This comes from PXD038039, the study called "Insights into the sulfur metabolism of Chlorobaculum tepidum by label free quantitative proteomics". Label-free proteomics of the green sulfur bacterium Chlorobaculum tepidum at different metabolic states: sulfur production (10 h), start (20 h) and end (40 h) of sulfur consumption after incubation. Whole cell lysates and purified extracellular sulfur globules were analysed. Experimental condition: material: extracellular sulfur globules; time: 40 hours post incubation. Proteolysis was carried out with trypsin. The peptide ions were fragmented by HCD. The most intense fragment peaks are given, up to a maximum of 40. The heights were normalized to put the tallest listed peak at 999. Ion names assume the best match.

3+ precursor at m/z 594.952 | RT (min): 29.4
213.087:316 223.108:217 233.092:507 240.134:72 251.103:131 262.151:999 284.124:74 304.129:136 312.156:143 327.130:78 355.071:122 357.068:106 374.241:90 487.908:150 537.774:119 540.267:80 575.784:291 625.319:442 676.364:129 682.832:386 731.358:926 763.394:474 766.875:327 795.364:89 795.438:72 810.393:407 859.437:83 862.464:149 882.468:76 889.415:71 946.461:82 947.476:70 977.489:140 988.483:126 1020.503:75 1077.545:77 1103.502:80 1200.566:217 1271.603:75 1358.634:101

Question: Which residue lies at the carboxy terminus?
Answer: Arginine, R.

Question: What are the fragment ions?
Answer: y2 (262.151); y7 (795.364); y9^2 (540.267); y10^2 (575.784); y11^2 (625.319); y12^2 (682.832); y13^2 (731.358); y13^3 (487.908); y14^2 (766.875); y15^2 (810.393); b2 (251.103); b9 (988.483); b2-18 (233.092); b3-18 (304.129); a2 (223.108); int. PD (213.087); int. APD (284.124); int. PDV (312.156)

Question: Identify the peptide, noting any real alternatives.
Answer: {"YSAPDVAQRPYSADSR": "99%"}
Likely co-fragmented peptide: GGPDVSGETLTR [z=2] - b4 (327.130); y6 (676.364); y7 (763.394); y8 (862.464); y9 (977.489)